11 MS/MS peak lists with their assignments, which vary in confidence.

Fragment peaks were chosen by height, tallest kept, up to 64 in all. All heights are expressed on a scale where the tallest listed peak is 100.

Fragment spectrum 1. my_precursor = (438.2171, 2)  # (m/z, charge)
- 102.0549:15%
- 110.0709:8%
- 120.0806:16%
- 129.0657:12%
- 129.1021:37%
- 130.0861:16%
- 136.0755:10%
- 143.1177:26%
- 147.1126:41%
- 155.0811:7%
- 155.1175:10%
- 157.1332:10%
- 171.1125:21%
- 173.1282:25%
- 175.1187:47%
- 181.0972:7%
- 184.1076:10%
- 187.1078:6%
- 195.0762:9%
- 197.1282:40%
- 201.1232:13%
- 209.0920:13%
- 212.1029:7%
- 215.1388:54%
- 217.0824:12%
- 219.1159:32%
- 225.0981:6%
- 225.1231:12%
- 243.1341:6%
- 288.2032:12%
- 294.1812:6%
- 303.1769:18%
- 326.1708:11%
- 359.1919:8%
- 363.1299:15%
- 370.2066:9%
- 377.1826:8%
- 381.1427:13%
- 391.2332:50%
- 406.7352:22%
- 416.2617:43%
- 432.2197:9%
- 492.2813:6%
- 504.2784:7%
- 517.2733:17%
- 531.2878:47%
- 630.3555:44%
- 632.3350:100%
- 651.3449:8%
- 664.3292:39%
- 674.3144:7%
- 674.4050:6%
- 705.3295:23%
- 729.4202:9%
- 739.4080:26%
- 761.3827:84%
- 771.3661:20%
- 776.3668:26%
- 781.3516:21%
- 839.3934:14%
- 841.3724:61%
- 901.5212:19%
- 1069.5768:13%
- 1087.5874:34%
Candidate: NPGDTPFK (98%)
Elemental formula: C39H58N10O13
Calculated monoisotopic mass: 874.4185 Da
Backbone bonds with an ion: 6 of 7
Observed mass: 874.420 Da
Order not fixed by the main ion series: G3-D4
Peak annotations:
mz,ion
147.1126,y_1
294.1812,y_2
391.2332,y_3
492.2813,y_4
664.3292,y_6
761.3827,y_7
212.1029,b_2
129.1021,y_1-H2O
130.0861,y_1-NH3
195.0762,b_2-NH3
184.1076,a_2
120.0806,imm F

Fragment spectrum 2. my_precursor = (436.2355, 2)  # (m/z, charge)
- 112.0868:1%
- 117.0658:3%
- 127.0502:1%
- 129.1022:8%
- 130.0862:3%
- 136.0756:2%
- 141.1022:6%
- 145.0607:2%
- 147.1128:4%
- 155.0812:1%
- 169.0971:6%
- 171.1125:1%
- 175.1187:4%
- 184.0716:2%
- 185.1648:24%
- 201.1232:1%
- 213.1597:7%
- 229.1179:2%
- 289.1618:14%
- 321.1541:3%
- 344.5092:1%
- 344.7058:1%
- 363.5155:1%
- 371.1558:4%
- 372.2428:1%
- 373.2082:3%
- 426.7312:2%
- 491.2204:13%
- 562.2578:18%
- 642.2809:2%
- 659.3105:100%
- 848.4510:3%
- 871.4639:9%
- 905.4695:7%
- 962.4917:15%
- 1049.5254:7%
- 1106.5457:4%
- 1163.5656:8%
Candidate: IVPASDNR (90%)
Elemental formula: C36H62N12O13
Calculated monoisotopic mass: 870.4559 Da
Backbone bonds with an ion: 5 of 7
Observed mass: 870.456 Da
Order not fixed by the main ion series: I1-V2, S5-D6
Peak annotations:
mz,ion
175.1187,y_1
289.1618,y_2
491.2204,y_4
562.2578,y_5
659.3105,y_6
213.1597,b_2
642.2809,y_6-NH3
321.1541,y_6-H2O 2+
185.1648,a_2
871.4639,precursor
141.1022,int(PA-CO)
169.0971,int(PA)
371.1558,int(PASD)
112.0868,imm R-NH3

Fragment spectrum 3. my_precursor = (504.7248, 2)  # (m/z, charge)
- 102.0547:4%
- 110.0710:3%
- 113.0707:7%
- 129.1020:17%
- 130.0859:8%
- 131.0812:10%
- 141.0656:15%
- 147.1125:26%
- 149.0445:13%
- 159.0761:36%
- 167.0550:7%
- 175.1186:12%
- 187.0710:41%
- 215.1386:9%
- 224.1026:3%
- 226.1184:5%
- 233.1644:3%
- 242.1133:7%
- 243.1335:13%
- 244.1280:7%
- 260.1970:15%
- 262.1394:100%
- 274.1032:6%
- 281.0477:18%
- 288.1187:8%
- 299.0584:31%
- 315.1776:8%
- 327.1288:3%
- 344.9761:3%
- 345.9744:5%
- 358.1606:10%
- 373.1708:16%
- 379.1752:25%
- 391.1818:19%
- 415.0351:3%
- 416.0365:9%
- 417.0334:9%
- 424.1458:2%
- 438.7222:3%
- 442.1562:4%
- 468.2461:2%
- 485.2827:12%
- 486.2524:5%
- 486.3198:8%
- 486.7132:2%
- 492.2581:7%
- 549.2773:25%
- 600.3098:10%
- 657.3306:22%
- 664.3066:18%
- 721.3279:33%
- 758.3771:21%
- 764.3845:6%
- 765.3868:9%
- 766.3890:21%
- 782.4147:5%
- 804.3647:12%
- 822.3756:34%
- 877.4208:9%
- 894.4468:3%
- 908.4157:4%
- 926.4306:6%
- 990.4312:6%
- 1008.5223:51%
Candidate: unknown
Observed mass: 1007.435 Da

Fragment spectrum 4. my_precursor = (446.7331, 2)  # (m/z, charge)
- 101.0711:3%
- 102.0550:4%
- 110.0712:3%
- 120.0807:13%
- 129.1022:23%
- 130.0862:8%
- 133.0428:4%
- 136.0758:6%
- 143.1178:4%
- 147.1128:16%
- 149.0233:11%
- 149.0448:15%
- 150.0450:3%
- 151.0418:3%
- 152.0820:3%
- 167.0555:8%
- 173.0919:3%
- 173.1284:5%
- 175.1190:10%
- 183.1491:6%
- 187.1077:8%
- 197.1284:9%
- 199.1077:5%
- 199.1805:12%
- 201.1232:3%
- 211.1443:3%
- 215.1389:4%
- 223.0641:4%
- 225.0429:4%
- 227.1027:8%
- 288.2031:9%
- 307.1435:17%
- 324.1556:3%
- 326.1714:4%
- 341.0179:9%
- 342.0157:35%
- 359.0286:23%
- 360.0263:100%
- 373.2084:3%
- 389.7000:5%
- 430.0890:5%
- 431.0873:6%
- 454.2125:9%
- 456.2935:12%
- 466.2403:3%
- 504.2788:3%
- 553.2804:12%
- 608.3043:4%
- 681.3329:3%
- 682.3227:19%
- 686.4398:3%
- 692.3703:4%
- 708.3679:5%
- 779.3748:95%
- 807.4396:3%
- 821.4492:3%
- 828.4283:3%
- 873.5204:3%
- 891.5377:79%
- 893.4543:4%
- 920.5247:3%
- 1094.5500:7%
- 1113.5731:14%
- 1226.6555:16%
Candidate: LPEVFC(+57.02)K (98%)
Elemental formula: C41H65N9O11S
Calculated monoisotopic mass: 891.4524 Da
Backbone bonds with an ion: 6 of 6
Observed mass: 891.452 Da
Order not fixed by the main ion series: none
Peak annotations:
mz,ion
147.1128,y_1
307.1435,y_2
454.2125,y_3
553.2804,y_4
682.3227,y_5
779.3748,y_6
211.1443,b_2
129.1022,y_1-H2O
130.0862,y_1-NH3
183.1491,a_2
326.1714,int(PEV)
102.0550,imm E
120.0807,imm F
133.0428,imm C(cam)

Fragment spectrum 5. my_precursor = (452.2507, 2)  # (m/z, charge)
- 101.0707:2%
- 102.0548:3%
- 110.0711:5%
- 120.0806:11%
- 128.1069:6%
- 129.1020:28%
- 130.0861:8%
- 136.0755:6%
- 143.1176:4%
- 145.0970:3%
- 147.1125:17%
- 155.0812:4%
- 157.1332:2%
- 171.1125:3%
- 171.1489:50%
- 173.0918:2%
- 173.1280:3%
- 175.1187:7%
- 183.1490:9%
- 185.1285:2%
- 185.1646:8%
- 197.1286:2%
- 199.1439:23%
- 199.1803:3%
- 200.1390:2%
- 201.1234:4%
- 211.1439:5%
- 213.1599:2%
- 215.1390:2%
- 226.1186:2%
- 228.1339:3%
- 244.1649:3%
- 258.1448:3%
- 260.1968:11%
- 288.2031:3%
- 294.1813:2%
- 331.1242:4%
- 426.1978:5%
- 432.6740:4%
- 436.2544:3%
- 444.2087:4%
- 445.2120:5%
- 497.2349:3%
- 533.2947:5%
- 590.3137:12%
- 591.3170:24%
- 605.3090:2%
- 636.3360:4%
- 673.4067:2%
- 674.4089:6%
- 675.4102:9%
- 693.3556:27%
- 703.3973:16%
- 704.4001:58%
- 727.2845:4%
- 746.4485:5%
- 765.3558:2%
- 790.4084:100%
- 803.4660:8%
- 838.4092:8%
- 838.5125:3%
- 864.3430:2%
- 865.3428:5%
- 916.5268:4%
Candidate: LPGAEAAFK (90%)
Elemental formula: C42H66N10O12
Calculated monoisotopic mass: 902.4862 Da
Backbone bonds with an ion: 6 of 8
Observed mass: 902.487 Da
Order not fixed by the main ion series: A4-E5
Peak annotations:
mz,ion
147.1125,y_1
294.1813,y_2
436.2544,y_4
636.3360,y_6
693.3556,y_7
790.4084,y_8
211.1439,b_2
129.1020,y_1-H2O
130.0861,y_1-NH3
183.1490,a_2
226.1186,int(PGA)
426.1978,int(PGAEA)
497.2349,int(PGAEAA)
102.0548,imm E
120.0806,imm F

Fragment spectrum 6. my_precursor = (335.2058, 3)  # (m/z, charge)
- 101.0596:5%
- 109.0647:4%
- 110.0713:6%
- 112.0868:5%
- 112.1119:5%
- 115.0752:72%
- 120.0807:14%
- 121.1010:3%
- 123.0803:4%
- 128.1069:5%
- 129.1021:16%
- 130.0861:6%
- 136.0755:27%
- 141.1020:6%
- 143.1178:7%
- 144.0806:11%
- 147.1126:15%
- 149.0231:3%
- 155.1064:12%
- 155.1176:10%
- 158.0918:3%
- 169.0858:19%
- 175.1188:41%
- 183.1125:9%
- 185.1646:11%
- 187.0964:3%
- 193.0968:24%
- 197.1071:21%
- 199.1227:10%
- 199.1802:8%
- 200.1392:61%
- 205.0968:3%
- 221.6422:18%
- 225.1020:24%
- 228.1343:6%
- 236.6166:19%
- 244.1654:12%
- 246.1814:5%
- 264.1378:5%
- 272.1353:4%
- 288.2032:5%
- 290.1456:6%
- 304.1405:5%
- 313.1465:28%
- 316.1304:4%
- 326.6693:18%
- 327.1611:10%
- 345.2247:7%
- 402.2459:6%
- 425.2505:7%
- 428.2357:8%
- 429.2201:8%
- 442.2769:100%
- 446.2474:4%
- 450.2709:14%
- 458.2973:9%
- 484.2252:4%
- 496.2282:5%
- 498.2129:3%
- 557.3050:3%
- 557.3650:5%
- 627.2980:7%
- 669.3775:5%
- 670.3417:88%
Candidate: none found
Observed mass: 1002.596 Da

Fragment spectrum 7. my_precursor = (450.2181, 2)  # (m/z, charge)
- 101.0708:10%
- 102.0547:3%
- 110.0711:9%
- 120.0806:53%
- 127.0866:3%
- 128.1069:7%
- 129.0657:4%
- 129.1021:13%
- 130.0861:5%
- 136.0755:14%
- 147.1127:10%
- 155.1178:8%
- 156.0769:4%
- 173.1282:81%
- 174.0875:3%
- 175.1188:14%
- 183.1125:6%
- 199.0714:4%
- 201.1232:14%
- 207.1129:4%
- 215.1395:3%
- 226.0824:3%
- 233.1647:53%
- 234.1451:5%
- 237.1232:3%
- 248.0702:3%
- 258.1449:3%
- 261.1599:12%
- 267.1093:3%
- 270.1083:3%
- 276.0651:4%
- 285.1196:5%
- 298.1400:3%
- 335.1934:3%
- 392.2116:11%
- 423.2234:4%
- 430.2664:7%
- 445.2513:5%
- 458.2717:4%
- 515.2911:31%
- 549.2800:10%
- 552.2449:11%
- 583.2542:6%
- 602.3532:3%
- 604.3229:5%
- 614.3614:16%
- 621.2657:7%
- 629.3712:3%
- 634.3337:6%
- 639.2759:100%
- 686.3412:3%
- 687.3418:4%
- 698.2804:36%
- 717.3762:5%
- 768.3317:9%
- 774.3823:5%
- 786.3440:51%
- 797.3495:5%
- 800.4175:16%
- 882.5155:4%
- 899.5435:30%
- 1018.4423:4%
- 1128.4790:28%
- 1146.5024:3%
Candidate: LFSC(+57.02)GTSK (99%)
Elemental formula: C38H62N10O13S
Calculated monoisotopic mass: 898.4219 Da
Backbone bonds with an ion: 7 of 7
Observed mass: 898.422 Da
Order not fixed by the main ion series: none
Peak annotations:
mz,ion
147.1127,y_1
234.1451,y_2
335.1934,y_3
392.2116,y_4
552.2449,y_5
639.2759,y_6
786.3440,y_7
261.1599,b_2
129.1021,y_1-H2O
130.0861,y_1-NH3
621.2657,y_6-H2O
768.3317,y_7-H2O
233.1647,a_2
248.0702,int(SC(+57.02))
120.0806,imm F

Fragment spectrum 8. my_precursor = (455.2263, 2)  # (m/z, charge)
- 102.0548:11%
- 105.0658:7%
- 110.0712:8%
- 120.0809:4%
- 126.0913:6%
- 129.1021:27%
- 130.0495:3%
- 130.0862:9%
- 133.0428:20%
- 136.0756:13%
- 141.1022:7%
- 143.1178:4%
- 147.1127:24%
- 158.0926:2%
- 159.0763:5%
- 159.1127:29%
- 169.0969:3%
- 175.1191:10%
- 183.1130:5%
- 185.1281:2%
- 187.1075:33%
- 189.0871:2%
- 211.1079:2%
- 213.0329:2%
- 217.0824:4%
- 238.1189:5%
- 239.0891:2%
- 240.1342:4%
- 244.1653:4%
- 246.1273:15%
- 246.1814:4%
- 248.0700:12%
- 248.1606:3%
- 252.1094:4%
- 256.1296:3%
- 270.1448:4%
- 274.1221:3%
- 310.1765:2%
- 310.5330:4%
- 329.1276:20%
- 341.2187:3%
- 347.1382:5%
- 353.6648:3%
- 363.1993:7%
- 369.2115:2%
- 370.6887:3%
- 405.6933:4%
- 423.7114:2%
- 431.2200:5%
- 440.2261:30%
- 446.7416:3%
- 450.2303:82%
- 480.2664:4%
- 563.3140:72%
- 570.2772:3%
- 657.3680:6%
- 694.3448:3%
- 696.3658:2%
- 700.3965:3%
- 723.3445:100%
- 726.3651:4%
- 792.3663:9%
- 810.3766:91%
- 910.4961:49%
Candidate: VSC(+57.02)LSTSR (95%)
Elemental formula: C35H64N12O14S
Calculated monoisotopic mass: 908.4386 Da
Backbone bonds with an ion: 6 of 7
Observed mass: 908.438 Da
Order not fixed by the main ion series: T6-S7
Peak annotations:
mz,ion
175.1191,y_1
363.1993,y_3
450.2303,y_4
563.3140,y_5
723.3445,y_6
810.3766,y_7
405.6933,y_7 2+
187.1075,b_2
347.1382,b_3
158.0926,y_1-NH3
353.6648,y_6-NH3 2+
792.3663,y_7-H2O
169.0969,b_2-H2O
329.1276,b_3-H2O
159.1127,a_2
189.0871,int(ST)
246.1273,int(C(+57.02)L-CO)
248.0700,int(SC(+57.02))
274.1221,int(C(+57.02)L)
133.0428,imm C(cam)

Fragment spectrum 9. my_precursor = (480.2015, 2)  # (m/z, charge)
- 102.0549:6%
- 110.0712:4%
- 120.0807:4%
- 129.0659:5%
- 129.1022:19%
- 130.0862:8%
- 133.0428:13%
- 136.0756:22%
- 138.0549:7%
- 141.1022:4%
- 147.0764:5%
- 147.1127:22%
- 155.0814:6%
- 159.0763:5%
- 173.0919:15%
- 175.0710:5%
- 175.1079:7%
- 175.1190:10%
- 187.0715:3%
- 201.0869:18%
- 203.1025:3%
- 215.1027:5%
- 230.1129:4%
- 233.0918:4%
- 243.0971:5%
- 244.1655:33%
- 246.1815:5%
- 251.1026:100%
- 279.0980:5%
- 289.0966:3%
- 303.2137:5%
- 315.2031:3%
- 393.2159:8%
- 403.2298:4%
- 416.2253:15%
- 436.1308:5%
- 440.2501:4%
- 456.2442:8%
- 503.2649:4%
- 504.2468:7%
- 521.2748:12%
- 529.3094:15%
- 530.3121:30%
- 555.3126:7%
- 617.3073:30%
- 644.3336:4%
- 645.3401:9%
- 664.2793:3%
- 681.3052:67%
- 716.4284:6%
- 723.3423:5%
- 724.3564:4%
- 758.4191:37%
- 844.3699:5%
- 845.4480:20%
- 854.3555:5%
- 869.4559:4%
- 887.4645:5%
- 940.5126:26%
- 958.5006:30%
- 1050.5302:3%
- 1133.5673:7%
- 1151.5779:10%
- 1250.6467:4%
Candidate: DYC(+57.02)QM(+15.99)VK (99%)
Elemental formula: C39H62N10O14S2
Calculated monoisotopic mass: 958.3888 Da
Backbone bonds with an ion: 6 of 6
Observed mass: 958.388 Da
Order not fixed by the main ion series: none
Peak annotations:
mz,ion
147.1127,y_1
246.1815,y_2
393.2159,y_3
521.2748,y_4
681.3052,y_5
844.3699,y_6
279.0980,b_2
129.1022,y_1-H2O
130.0862,y_1-NH3
503.2649,y_4-H2O
504.2468,y_4-NH3
617.3073,y_5-CH4SO
664.2793,y_5-NH3
251.1026,a_2
436.1308,int(C(+57.02)QM(+15.99))
133.0428,imm C(cam)
136.0756,imm Y

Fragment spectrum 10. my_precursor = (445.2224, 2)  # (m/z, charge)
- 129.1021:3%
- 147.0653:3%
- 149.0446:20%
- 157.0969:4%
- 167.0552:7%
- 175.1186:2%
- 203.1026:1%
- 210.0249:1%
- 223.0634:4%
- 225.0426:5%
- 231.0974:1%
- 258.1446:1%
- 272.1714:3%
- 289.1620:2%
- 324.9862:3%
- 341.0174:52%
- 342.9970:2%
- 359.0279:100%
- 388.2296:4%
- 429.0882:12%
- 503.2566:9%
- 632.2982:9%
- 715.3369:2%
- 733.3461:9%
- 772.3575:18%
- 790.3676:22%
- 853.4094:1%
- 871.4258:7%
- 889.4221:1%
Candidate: VGTEDVNR (99%)
Elemental formula: C35H60N12O15
Calculated monoisotopic mass: 888.4301 Da
Backbone bonds with an ion: 7 of 7
Observed mass: 888.430 Da
Order not fixed by the main ion series: none
Peak annotations:
mz,ion
175.1186,y_1
289.1620,y_2
388.2296,y_3
503.2566,y_4
632.2982,y_5
733.3461,y_6
790.3676,y_7
157.0969,b_2
258.1446,b_3
772.3575,y_7-H2O
129.1021,a_2

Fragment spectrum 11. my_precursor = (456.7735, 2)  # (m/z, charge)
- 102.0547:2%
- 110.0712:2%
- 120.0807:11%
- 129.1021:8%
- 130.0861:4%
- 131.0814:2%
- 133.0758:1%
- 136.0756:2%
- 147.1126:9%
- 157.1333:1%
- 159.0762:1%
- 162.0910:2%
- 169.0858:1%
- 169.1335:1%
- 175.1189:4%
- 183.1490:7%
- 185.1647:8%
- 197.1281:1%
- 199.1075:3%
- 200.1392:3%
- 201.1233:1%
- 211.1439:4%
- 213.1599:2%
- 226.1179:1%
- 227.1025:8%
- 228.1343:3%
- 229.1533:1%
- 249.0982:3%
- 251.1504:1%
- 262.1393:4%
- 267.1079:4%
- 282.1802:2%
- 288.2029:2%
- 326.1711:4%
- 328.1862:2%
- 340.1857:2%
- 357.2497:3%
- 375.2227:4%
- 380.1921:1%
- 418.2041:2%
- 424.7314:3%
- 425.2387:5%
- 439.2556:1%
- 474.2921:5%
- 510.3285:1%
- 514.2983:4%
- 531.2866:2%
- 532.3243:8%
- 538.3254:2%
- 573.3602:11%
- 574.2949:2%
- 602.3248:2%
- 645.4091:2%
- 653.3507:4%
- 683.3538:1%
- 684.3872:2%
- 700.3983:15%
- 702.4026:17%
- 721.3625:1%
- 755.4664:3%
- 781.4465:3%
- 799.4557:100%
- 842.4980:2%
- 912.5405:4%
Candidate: LPEVVLDK (98%)
Elemental formula: C42H73N9O13
Calculated monoisotopic mass: 911.5328 Da
Backbone bonds with an ion: 7 of 7
Observed mass: 911.532 Da
Order not fixed by the main ion series: none
Peak annotations:
mz,ion
147.1126,y_1
262.1393,y_2
375.2227,y_3
474.2921,y_4
573.3602,y_5
702.4026,y_6
799.4557,y_7
211.1439,b_2
340.1857,b_3
439.2556,b_4
538.3254,b_5
129.1021,y_1-H2O
130.0861,y_1-NH3
684.3872,y_6-H2O
781.4465,y_7-H2O
183.1490,a_2
510.3285,a_5
912.5405,precursor
185.1647,int(VL-CO)
199.1075,int(PE-CO)
213.1599,int(VL)
227.1025,int(PE)
326.1711,int(PEV)
328.1862,int(EVV)
425.2387,int(PEVV)
653.3507,int(PEVVLD)
102.0547,imm E

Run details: organism=Nicotiana benthamiana. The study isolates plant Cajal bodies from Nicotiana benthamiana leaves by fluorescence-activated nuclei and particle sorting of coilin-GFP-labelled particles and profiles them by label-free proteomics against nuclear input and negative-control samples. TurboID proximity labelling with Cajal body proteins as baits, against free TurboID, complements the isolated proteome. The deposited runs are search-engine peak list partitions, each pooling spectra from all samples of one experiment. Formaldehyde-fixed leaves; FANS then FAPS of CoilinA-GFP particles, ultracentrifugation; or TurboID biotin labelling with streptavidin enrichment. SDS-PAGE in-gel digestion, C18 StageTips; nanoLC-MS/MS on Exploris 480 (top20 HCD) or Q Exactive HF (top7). enzyme=trypsin. These are deconvoluted peaks, so an ion of higher charge, the precursor included, can appear at its 1+ m/z.